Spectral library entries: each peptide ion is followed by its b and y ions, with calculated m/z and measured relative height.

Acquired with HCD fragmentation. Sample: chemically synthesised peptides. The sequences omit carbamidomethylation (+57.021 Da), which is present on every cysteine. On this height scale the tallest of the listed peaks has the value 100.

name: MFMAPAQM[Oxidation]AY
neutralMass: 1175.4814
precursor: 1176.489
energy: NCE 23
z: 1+
x: [410.157, 481.194, 528.212, 578.247, 649.284, 696.302, 767.339, 777.342, 898.380, 924.378, 995.415]
ab: [2, 3, 6, 2, 2, 100, 22, 12, 8, 17, 20]
annotation: ["b3", "b4", "y4", "b5", "b6", "y6", "y7", "b7", "y8", "b8", "b9"]

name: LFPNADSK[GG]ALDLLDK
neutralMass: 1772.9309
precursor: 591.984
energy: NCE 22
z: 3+
x: [261.160, 603.335, 708.870, 716.419, 757.396, 787.456, 830.931]
ab: [14, 1, 1, 1, 100, 2, 3]
annotation: ["b2", "y5", "y12^2+", "y6", "y13^2+", "y7", "y14^2+"]

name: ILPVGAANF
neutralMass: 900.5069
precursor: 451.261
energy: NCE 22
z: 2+
x: [166.086, 227.175, 280.129, 324.228, 351.166, 423.297, 479.225, 480.318, 551.355, 675.346, 736.435]
ab: [71, 57, 16, 6, 12, 4, 6, 5, 36, 100, 17]
annotation: ["y1", "b2", "y2", "b3", "y3", "b4", "y5", "b5", "b6", "y7", "b8"]

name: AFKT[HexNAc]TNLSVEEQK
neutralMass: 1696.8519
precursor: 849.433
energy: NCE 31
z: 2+
x: [147.113, 219.113, 275.171, 347.208, 404.214, 533.257, 632.325, 719.357, 832.441, 946.484, 1047.532]
ab: [18, 15, 31, 22, 29, 43, 25, 88, 40, 57, 100]
annotation: ["y1", "b2", "y2", "b3", "y3", "y4", "y5", "y6", "y7", "y8", "y9"]

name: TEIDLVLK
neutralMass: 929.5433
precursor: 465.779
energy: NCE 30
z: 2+
x: [147.113, 231.098, 260.197, 344.182, 359.265, 459.209, 472.349, 572.293, 587.376, 700.460, 829.503]
ab: [10, 57, 26, 1, 12, 2, 18, 1, 32, 100, 19]
annotation: ["y1", "b2", "y2", "b3", "y3", "b4", "y4", "b5", "y5", "y6", "y7"]

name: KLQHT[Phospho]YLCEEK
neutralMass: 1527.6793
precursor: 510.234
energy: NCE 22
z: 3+
x: [147.113, 242.186, 254.156, 276.155, 344.663, 370.245, 421.192, 426.194, 482.736, 507.304, 562.752, 565.229, 580.228, 627.273, 644.257, 678.313, 691.794, 700.799, 841.376]
ab: [31, 8, 35, 75, 30, 9, 17, 20, 46, 95, 16, 76, 36, 100, 14, 63, 30, 89, 62]
annotation: ["y1", "b2", "b4^2+", "y2", "b5^2+", "b3", "y6^2+", "b6^2+", "b7^2+", "b4", "b8^2+", "y4", "y8^2+", "b9^2+", "y9^2+", "y5", "b10^2+", "y10^2+", "y6"]

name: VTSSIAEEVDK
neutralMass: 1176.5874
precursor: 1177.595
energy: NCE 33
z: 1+
x: [147.113, 201.123, 262.140, 288.155, 361.208, 375.187, 488.271, 490.251, 559.309, 619.293, 688.351, 690.330, 803.415, 817.394, 890.447, 977.479, 1078.526]
ab: [18, 37, 53, 14, 50, 31, 16, 74, 15, 48, 17, 100, 19, 20, 14, 19, 9]
annotation: ["y1", "b2", "y2", "b3", "y3", "b4", "b5", "y4", "b6", "y5", "b7", "y6", "y7", "b8", "y8", "y9", "y10"]